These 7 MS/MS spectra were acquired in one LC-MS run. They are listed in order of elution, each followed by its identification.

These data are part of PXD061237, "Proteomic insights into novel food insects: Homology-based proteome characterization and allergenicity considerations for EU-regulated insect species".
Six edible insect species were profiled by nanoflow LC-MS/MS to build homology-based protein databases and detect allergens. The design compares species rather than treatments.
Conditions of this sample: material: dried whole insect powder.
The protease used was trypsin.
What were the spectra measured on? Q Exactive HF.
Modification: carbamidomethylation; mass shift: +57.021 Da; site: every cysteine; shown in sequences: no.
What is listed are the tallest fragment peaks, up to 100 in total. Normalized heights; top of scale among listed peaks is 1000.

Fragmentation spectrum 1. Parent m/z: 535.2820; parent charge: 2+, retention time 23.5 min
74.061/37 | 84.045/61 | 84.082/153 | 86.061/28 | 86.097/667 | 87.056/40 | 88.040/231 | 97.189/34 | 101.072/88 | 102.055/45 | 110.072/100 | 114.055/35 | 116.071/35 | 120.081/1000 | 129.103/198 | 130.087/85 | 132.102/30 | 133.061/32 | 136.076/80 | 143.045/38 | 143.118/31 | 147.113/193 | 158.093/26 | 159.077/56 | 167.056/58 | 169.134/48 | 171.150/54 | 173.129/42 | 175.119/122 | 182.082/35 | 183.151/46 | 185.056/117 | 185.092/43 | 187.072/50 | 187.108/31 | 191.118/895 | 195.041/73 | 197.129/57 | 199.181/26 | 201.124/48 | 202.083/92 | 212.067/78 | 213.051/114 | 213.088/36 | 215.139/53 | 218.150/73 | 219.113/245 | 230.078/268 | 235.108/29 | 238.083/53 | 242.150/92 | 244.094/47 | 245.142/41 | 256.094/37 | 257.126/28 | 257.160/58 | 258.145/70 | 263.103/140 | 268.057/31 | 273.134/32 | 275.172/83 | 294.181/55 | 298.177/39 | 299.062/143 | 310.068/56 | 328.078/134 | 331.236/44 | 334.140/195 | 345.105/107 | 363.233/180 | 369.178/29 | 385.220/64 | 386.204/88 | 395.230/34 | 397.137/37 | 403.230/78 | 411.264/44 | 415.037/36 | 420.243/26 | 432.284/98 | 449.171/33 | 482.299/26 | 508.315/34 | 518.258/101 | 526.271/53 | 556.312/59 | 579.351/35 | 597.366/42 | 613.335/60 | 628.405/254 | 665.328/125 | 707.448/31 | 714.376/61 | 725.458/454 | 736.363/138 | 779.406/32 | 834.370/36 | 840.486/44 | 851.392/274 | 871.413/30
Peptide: DNDPPVTLAK
How sure: 0.99
Fragment annotation: imm. L/I 86.097, y7 725.458, b2 230.078, y6 628.405, a1 88.040, y1-H2O 129.103, y1 147.113, y7++ 363.233, imm. K-NH3 84.082, b3-NH3 328.078, b2-NH3 213.051, b3 345.105, y4 432.284, a2 202.083, y1-NH3 130.087, b2-H2O 212.067, y2 218.150, int PPV 294.181, p-H2O++ 526.271, y2-NH3 201.124, y8 840.486, y3 331.236, int PVTL 411.264, imm. N 87.056, int PVT 298.177, imm. T 74.061, int PPVTLA 579.351, int PPVTL 508.315, int PPVT 395.230, y7-H2O 707.448, int PVTLA 482.299

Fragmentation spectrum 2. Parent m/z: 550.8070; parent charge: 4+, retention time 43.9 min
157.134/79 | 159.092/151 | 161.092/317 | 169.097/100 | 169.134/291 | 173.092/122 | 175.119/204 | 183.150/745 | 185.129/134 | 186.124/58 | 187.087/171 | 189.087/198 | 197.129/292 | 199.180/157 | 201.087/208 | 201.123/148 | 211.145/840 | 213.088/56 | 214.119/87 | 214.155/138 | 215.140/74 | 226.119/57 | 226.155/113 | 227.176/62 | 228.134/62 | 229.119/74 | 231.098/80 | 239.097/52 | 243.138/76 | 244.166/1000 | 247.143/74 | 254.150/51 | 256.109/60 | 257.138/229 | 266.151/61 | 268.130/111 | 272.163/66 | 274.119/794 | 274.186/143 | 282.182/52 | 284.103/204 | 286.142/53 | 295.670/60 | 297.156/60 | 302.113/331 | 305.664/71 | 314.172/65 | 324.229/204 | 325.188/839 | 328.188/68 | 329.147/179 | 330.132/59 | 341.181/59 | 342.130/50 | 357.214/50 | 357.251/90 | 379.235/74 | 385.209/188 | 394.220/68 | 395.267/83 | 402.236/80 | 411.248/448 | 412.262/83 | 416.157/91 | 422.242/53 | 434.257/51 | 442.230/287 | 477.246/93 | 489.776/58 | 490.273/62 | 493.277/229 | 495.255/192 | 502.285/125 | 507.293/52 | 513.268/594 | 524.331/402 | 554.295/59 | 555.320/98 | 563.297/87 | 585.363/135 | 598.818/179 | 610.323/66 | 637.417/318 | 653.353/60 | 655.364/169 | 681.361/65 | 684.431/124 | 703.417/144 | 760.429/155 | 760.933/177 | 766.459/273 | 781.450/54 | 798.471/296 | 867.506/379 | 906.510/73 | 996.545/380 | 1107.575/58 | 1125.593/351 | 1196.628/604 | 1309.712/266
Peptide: TSPVQPAPLIAEETEIIHVR
How sure: 0.99
Fragment annotation: int PVQ 325.188, y10 1196.628, b5 513.268, y3 411.248, y4 524.331, y8 996.545, y7 867.506, y9 1125.593, y5 637.417, a2 161.092, y6 766.459, y11 1309.712, int EIIH 493.277, y1 175.119, int PLI 324.229, b2 189.087, b5-H2O 495.255, b4 385.209, y10++ 598.818, y13++ M+1 760.933, y11++ 655.364, y13++ 760.429, y2 274.186, b3-H2O 268.130, y9++ 563.297, int APLI 395.267, int PAPL 379.235, y3-NH3 394.220, b6 610.323, int IAE 314.172, b7 681.361, y8-H2O++ M+1 490.273, int PAP 266.151, int PLIAEE 653.353, int QPA 297.156, int AEE 330.132, y9-H2O++ 554.295, y9-H2O 1107.575, y8-H2O++ 489.776, int PVQP 422.242, b3 286.142, int APL 282.182, y13+++ 507.293, y7++ 434.257, a4 357.214
Apparently also in the isolation window: DWNVDLIPK [z=2] - y2 244.166, b2 302.113, y3 357.251, b3 416.157, y5 585.363, y6 684.431, y7 798.471

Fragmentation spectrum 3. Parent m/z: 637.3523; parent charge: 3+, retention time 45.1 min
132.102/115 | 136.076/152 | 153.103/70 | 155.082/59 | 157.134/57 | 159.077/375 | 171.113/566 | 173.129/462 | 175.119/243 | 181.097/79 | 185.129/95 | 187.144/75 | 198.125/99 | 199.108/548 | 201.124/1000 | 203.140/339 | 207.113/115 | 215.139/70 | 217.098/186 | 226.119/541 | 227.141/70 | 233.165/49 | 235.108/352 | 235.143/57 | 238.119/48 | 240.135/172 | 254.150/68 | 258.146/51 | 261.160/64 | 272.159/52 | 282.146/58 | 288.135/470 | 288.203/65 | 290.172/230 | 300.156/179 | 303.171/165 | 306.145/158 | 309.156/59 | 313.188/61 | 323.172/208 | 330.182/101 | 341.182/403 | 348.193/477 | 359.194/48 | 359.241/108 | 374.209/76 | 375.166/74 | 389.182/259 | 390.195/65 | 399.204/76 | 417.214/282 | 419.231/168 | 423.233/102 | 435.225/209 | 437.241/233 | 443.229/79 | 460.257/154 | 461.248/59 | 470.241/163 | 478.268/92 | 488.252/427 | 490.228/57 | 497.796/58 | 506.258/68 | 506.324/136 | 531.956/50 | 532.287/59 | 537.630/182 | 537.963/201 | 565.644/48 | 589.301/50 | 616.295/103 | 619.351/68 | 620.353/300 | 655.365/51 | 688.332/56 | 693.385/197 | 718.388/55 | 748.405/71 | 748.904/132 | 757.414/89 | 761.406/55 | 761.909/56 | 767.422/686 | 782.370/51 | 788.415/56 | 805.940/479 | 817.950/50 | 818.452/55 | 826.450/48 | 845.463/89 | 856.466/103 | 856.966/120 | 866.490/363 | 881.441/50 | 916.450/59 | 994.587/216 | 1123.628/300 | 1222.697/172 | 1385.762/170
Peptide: TPTPQYVEKVFNFALR
How sure: 0.99
Fragment annotation: y6 767.422, a2 171.113, b2 199.108, y13++ 805.940, int PQYV 488.252, y7 866.490, y9 1123.628, y5 620.353, int PQY 389.182, y1 175.119, y8 994.587, y13+++ M+1 537.963, y11++ 693.385, y13+++ 537.630, b3 300.156, y10 1222.697, y11 1385.762, imm. Y 136.076, y12-NH3++ 748.904, y14++ M+1 856.966, y3 359.241, y14++ 856.466, y12++ 757.414, b2-H2O 181.097, y12-H2O++ 748.405, y2 288.203, b8 916.450, y8++ 497.796, b3-H2O 282.146, int TPQY 490.228, b6 688.332, a3 272.159

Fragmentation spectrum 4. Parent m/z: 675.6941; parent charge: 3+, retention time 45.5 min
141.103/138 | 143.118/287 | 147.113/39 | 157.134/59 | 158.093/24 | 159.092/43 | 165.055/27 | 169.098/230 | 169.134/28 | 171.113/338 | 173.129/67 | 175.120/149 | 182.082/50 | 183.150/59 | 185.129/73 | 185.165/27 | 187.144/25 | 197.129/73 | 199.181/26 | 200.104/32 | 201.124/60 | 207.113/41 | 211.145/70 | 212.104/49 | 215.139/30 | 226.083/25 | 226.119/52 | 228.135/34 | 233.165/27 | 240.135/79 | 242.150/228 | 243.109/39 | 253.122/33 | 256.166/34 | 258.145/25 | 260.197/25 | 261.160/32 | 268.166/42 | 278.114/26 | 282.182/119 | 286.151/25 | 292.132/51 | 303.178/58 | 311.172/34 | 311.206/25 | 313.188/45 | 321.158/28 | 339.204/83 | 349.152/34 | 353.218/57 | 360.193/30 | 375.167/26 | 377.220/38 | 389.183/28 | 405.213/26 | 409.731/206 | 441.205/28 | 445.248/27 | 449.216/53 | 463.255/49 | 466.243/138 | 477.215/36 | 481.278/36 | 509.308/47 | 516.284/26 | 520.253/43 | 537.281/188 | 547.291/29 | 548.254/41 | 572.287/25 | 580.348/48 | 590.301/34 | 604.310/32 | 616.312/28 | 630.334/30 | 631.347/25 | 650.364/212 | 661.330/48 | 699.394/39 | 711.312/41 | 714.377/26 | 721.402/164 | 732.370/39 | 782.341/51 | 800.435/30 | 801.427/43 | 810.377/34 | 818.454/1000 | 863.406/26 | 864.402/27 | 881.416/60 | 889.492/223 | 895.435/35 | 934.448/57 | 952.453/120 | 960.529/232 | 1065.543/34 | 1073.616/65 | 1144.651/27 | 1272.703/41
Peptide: GLAYGGAYGAALAAPALAYGAR
How sure: 0.99
Fragment annotation: y8 818.454, b2 171.113, a2 143.118, y10 960.529, int AP 169.098, b3 242.150, y9 889.492, y6 650.364, y8++ 409.731, y5 537.281, y7 721.402, y1 175.120, y4 466.243, int AP-CO 141.103, b11 952.453, int PAL 282.182, int AAP 240.135, int LA 185.129, y11 1073.616, b10 881.416, int LA-CO 157.134, y3 303.178, int LAAP 353.218, b11-H2O 934.448, y4-NH3 449.216, int AYG 292.132, int GAAL 313.188, y5-NH3 520.253, y8-NH3 801.427, y14 1272.703, a4 377.220, int AYGG 349.152, int AAL 256.166, b9 810.377, b7 590.301, b12 1065.543, int AAPA 311.172, int GAA 200.104, y9++ 445.248, y12 1144.651, b10-H2O M+1 864.402, b4 405.213, int PALAY 516.284, int YGG 278.114, b10-H2O 863.406, b7-H2O 572.287, y3-NH3 286.151, y1-NH3 158.093

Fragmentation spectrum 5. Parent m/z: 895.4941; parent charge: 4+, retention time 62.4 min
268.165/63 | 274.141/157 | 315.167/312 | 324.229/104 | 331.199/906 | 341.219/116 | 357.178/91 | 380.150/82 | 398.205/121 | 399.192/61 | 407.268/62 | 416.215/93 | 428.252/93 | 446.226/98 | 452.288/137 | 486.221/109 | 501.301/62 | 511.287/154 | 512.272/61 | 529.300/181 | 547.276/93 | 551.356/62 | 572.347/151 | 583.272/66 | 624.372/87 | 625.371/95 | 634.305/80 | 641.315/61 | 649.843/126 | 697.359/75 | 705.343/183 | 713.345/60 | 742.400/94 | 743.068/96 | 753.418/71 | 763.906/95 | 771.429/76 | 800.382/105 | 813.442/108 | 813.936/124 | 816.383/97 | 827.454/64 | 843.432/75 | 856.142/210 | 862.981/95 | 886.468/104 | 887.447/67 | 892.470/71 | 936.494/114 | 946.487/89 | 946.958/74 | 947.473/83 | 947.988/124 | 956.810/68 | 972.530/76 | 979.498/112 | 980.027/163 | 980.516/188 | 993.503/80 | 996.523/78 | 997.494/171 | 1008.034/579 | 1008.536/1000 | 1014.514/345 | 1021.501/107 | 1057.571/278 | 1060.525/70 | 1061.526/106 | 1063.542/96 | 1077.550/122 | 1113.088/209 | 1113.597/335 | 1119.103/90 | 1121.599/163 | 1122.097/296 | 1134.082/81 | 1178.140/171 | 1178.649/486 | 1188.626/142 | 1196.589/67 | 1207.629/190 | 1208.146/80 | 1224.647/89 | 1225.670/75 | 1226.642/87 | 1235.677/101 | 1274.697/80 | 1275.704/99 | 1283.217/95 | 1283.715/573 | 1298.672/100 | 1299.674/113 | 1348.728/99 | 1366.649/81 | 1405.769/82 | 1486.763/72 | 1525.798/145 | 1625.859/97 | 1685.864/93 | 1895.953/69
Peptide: TISNLLENEPIIQVGSFVVSHLKNLQASTDPSK
How sure: 0.99
Fragment annotation: y19++ M+1 1008.536, y3 331.199, y19++ 1008.034, b9 1014.514, y21-NH3++ M+1 1113.597, int ISN 315.167, y21++ M+1 1122.097, y20++ 1057.571, y21-NH3++ 1113.088, b11-NH3 1207.629, y7 705.343, b5 529.300, b9-NH3 997.494, y22++ 1178.140, y21++ 1121.599, y5++ 274.141, b5-H2O 511.287, y14 1525.798, y11 1188.626, int PIIQ 452.288, b4-H2O 398.205, int NLL 341.219, int LENE 486.221, int PII 324.229, y4 446.226, y8-NH3 816.383, y24++ 1283.217, b4 416.215, int ISNL 428.252, y5 547.276, int LEN 357.178, b11 1224.647, y9 946.487, b6-H2O 624.372, y6 634.305, y24-NH3++ 1274.697, b7 771.429, y23-H2O++ 1225.670, b7-H2O 753.418, y10 1060.525, int PIIQV 551.356, b5-NH3 512.272, b4-NH3 399.192

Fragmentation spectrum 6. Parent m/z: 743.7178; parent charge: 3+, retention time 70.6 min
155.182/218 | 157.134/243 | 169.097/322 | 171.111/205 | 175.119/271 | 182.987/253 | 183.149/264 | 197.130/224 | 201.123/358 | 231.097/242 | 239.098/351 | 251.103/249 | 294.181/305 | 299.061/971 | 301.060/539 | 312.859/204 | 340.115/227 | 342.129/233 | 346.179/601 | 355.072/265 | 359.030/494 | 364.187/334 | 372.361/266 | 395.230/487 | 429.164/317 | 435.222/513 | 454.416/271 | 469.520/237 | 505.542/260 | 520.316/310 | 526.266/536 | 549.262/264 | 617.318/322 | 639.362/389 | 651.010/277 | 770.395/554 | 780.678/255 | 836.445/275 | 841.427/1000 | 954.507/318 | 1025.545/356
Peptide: YSLAISPDEVEALAMIMTFK
How sure: 0.99
Fragment annotation: y7 841.427, b3-H2O 346.179, y6 770.395, y4 526.266, b4 435.222, y3 395.230, y5 639.362, int SL 201.123, y9 1025.545, b3 364.187, b6-H2O 617.318, y8 954.507, int SPDE 429.164, y2 294.181, b2 251.103, int PDE 342.129

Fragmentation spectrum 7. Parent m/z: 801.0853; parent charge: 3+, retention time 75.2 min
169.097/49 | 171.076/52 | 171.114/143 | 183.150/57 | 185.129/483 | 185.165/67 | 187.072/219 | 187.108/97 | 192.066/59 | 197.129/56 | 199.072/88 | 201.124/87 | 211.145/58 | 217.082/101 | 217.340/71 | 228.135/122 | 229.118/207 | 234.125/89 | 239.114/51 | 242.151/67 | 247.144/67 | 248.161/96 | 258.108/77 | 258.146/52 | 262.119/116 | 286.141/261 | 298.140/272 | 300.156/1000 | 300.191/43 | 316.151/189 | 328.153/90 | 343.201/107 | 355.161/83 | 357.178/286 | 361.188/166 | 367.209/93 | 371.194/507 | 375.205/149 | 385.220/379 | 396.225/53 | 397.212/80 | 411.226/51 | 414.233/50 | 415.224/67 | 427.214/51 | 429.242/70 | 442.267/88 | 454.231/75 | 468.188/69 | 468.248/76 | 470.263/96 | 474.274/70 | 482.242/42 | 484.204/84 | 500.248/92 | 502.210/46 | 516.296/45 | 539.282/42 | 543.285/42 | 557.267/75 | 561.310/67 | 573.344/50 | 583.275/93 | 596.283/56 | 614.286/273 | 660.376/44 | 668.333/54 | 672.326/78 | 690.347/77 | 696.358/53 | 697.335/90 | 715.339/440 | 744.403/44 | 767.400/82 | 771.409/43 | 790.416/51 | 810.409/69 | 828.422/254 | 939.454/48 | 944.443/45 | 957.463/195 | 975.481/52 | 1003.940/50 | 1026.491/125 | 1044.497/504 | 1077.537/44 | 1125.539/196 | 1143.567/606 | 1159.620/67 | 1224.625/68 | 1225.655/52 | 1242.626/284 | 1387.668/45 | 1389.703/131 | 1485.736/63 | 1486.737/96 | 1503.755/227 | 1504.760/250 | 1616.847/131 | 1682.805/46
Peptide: AIDAVESVINFVVSEITGGDHTK
How sure: 0.99
Fragment annotation: b3 300.156, y11 1143.567, b4 371.194, y10 1044.497, b2 185.129, y7 715.339, y3 385.220, y12 1242.626, y6 614.286, int VES-H2O 298.140, int DAV 286.141, y8 828.422, y14 M+1 1504.760, y14 1503.755, int DA 187.072, int ID 229.118, y9 957.463, int VES 316.151, int NFV 361.188, int INF 375.205, int AV 171.114, y13 1389.703, y10-H2O 1026.491, int IN 228.135, int NF 262.119, a4 343.201, int ES 217.082, int SV 187.108, b5 470.263, y2 248.161, y14-H2O M+1 1486.737, y3-H2O 367.209, y4 500.248, y7-H2O 697.335, int NF-CO 234.125, int ES-H2O 199.072, a5 442.267, int ID-CO 201.124, b8-H2O 767.400, y5 557.267, int VINF 474.274, y8-H2O 810.409, y12-H2O 1224.625, int FV 247.144, y14-H2O 1485.736, y6-H2O 596.283, b7-H2O 668.333, int HT 239.114, int SVIN 414.233, int SV-H2O 169.097, y9-H2O 939.454, b21++ 1077.537, int SVI 300.191, y4-H2O 482.242